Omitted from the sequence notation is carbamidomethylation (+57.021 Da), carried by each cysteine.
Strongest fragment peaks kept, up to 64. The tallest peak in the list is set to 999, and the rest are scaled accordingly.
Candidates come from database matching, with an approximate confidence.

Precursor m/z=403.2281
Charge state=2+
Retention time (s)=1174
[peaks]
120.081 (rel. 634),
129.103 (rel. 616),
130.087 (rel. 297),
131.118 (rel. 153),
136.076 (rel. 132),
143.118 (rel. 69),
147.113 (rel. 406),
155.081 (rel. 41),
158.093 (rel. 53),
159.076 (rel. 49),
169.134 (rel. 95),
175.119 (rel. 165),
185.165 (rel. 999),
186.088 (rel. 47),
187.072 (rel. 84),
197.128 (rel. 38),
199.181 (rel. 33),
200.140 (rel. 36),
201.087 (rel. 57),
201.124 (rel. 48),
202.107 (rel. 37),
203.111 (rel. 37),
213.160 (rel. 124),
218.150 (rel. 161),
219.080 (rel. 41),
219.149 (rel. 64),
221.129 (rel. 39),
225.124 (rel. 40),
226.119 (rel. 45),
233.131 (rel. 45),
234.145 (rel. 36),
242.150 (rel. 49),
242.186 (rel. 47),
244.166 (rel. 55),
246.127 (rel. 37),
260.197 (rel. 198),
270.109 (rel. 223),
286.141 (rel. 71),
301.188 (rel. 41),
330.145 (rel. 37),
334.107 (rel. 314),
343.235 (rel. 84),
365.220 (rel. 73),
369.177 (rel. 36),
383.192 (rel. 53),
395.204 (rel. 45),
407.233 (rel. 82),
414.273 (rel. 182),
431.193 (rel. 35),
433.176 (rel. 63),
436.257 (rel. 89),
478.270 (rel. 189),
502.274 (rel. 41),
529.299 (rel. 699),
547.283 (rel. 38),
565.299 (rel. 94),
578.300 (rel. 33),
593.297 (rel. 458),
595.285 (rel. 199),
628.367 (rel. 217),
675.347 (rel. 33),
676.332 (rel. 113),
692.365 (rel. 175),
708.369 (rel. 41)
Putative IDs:
1. LVDAM(ox)IK [50%]
2. IVDAM(ox)IK [50%]
Neutral mass: 804.442 Da
Peak assignments for the leading candidate:
129.103	y1-H2O
130.087	y1-NH3
147.113	y1
185.165	a2
213.160	b2
242.186	y2-H2O
260.197	y2
286.141	VDA internal
334.107	DAM(ox) internal
343.235	y3-CH4SO
407.233	y3
414.273	y4-CH4SO
433.176	VDAM(ox) internal
478.270	y4
529.299	y5-CH4SO
593.297	y5
628.367	y6-CH4SO
692.365	y6

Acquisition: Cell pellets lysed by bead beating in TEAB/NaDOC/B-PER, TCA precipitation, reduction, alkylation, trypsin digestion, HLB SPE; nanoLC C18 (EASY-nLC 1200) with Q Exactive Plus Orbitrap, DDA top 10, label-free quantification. Experimental condition: organism: Clostridium kluyveri-dominated enrichment culture; material: cell pellet; medium: mineral medium. Protein digestion was performed with trypsin. Acquired with HCD fragmentation.